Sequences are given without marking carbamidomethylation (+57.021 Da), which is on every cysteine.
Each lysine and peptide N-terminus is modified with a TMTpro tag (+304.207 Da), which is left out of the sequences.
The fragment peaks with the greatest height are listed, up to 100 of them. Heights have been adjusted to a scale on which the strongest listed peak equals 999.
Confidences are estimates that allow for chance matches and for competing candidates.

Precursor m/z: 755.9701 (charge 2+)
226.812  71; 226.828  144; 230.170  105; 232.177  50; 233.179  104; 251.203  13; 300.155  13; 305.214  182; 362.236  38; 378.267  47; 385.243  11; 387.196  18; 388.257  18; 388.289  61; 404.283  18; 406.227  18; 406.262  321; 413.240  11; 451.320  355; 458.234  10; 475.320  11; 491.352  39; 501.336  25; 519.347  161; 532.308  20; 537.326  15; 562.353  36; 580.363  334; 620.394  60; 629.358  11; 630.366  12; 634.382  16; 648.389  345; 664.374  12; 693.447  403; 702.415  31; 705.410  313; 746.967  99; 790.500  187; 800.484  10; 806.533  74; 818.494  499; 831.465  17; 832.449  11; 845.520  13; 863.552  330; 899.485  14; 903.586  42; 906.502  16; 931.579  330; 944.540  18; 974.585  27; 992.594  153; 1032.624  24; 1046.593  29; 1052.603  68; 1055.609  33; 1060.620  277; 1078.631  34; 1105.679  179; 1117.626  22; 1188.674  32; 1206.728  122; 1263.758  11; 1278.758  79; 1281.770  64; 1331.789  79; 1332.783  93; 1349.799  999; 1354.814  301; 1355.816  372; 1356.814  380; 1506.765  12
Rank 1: TLEGIIEK (confidence 0.99)
Calculated mass: 1509.9263 Da | Cleavages seen: 7 of 7 | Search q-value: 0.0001 | Stretches of unproven order: none
Fragment matches:
internal LEG: 300.155
tag ion: 305.214
a1: 378.267
b1: 406.262
internal LEGI: 413.240
y1: 451.320
a2: 491.352
b2-H2O: 501.336
b2: 519.347
y2-H2O: 562.353
y2: 580.363
a3: 620.394
b3: 648.389
y3: 693.447
b4: 705.410
p-H2O++: 746.967
a5: 790.500
b5-H2O: 800.484
y4: 806.533
b5: 818.494
y5: 863.552
a6: 903.586
b6: 931.579
y6-H2O: 974.585
y6: 992.594
a7: 1032.624
b7: 1060.620
y7: 1105.679

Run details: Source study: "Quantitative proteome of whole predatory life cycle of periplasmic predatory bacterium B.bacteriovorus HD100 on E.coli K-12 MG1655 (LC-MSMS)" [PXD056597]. Taxonomy: Bdellovibrio bacteriovorus HD100. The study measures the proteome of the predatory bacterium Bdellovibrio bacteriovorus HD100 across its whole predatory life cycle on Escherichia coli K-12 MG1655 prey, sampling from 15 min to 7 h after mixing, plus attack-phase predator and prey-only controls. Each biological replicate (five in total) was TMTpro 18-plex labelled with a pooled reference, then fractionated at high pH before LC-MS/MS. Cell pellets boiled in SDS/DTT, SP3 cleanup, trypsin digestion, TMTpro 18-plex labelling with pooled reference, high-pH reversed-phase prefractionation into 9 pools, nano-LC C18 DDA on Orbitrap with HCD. The sample: strain: HD100 and K-12 MG1655; material: cell pellet; genotype: wild type; medium: Ca/HEPES buffer. Protease: trypsin. Recorded on Orbitrap Fusion Lumos.